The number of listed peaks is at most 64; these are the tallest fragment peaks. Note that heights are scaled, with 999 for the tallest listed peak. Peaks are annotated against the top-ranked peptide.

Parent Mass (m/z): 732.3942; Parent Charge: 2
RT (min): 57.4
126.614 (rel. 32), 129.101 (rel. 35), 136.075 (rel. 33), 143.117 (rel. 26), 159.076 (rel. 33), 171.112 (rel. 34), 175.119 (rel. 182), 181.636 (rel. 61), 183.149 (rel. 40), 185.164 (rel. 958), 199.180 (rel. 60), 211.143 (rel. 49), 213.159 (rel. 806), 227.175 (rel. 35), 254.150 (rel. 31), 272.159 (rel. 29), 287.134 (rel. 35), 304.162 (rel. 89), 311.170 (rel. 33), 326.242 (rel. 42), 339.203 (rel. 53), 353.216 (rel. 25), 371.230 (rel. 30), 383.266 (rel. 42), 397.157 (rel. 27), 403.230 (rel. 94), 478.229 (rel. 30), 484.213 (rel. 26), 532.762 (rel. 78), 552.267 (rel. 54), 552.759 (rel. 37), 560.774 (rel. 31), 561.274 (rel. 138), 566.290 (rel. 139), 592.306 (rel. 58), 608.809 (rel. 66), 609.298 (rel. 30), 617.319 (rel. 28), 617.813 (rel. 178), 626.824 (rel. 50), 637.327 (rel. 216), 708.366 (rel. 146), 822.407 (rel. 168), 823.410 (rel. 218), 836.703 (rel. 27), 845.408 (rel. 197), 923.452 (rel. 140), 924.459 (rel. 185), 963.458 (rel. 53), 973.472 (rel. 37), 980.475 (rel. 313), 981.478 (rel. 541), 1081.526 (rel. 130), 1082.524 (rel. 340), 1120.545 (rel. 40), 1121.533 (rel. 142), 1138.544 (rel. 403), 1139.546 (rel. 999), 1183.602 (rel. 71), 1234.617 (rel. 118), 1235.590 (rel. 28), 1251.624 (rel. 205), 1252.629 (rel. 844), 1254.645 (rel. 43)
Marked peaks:
immonium Y 136.075
int(LG-CO) 143.117
int(GT) 159.076
int(LG) 171.112
y1 175.119
a2 185.164
int(IL-CO) 199.180
b2 213.159
int(IL) 227.175
int(LGT-H2O) 254.150
int(LGT) 272.159
y2-NH3 287.134
y2 304.162
b3 326.242
b4 383.266
y3 403.230
y11-H2O^2 560.774
y4 566.290
y12-H2O^2 617.319
y12-NH3^2 617.813
y5 637.327
y6 708.366
y7 822.407
y8 923.452
y9-NH3 963.458
y9 980.475
y10 1081.526
y11-H2O 1120.545
y11-NH3 1121.533
y11 1138.544
y12-NH3 1234.617
y12 1251.624
Leading candidate: VILGTGTNAAYVER
Reliability: secure, 99%
Close rivals: none in contention
PTMs: none; Molecular formula: C64H106N18O21; Calculated mass: 1462.7780 Da; Error: -2.8 ppm; Bond coverage: 12 of 13; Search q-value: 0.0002; Neutral mass: 1462.774 Da; Specificity: one end was not made by the enzyme

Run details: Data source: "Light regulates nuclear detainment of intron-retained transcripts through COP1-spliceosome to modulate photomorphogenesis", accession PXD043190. The sample material stems from Arabidopsis thaliana. Conditions of this sample: genotype: DCS2 overexpression (YFP tag); treatment: immunoprecipitation bait DCS2 (YFP tag). The proteins underwent trypsin digestion. Tandem mass spectra were obtained on Orbitrap Fusion by means of HCD fragmentation.